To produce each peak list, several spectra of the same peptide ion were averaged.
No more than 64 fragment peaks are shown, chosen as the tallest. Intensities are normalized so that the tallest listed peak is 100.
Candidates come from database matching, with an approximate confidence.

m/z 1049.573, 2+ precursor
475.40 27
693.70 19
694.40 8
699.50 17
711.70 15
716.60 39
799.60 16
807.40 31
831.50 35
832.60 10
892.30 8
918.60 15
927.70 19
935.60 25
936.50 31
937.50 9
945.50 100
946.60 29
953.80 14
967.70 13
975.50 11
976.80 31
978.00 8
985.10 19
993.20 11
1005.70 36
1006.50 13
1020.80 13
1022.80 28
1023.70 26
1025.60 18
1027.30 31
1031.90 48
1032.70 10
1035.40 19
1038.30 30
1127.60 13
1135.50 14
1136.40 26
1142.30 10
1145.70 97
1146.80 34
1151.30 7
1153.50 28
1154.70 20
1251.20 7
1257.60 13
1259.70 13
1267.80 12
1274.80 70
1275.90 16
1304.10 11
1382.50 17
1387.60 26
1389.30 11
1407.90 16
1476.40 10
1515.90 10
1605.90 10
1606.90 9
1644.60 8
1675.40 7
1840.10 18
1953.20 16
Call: LLLNEQIESLNDQLSQLK
Estimated probability: 99%
Modified residues: none
Calculated monoisotopic mass: 2097.1317 Da
From protein: Gamma tubulin complex adapter mto1 (mto1, O94488)
Protein's organism: Schizosaccharomyces pombe
Residues whose order the peaks leave open: L2-E5, S9-L10, Q13-L14, S15-K18
Assignments:
475.40,y(4)
716.60,y(6)
831.50,y(7)
945.50,y(8)
1145.70,y(10)
1274.80,y(11)
1387.60,y(12)
1515.90,y(13)
993.20,y(17)++
711.70,b(6)
953.80,b(8)
1153.50,b(10)
1267.80,b(11)
699.50,y(6)-NH3
1127.60,y(10)-H2O
1257.60,y(11)-NH3
807.40,b(7)-NH3
935.60,b(8)-H2O
1605.90,b(14)-H2O
694.40,b(6)-NH3 or y(12)++
927.70,y(16)-H2O++ or y(8)-H2O
936.50,y(16)++ or b(8)-NH3
832.60,y(7) isotope
946.60,y(8) isotope
1146.80,y(10) isotope
1154.70,b(10) isotope
1275.90,y(11) isotope

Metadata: The sample analysed here came from Schizosaccharomyces pombe. Fragment ions were generated by CID. Fragment masses are of low resolution, good to about 0.5 m/z.